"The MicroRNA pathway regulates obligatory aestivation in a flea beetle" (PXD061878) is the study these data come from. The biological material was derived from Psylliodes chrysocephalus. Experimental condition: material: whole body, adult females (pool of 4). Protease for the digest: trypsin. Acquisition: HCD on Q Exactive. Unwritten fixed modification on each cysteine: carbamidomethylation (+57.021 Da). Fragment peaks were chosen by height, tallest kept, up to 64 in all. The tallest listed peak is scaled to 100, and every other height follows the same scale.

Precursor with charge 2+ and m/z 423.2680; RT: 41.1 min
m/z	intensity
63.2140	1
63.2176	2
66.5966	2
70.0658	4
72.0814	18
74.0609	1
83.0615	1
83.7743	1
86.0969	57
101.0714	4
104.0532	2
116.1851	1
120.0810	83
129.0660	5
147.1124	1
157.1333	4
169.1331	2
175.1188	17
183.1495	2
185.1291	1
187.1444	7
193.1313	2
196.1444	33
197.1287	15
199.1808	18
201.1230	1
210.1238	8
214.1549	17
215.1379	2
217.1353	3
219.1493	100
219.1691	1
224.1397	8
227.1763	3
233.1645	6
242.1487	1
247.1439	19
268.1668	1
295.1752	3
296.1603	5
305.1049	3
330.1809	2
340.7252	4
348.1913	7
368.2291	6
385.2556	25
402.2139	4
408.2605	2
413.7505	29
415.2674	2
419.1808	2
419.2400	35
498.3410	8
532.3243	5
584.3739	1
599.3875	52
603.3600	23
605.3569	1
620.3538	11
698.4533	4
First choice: FVTLPIR (high, 98%)
Modified residues: none
Elemental formula: C41H68N10O9
Matched intensity: 63%
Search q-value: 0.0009
Protein: Peptidase S1 domain-containing protein (PSYICH_LOCUS4044, A0A9P0GAJ6)
Location: 203-209
Protein's organism: Psylliodes chrysocephalus
Observed mass: 844.521 Da
Interpreted peaks: {"immonium P": 70.0658, "immonium V": 72.0814, "immonium T": 74.0609, "immonium L/I": 86.0969, "immonium F": 120.0810, "y1": 175.1188, "internal TL-28": 187.1444, "internal TL-18": 197.1287, "internal VT": 201.1230, "internal TL": 215.1379, "a2": 219.1493, "b2": 247.1439, "b3-18": 330.1809, "y6-18^2": 340.7252, "b3": 348.1913, "y3-17": 368.2291, "y3": 385.2556, "y4": 498.3410, "y5": 599.3875, "y6": 698.4533}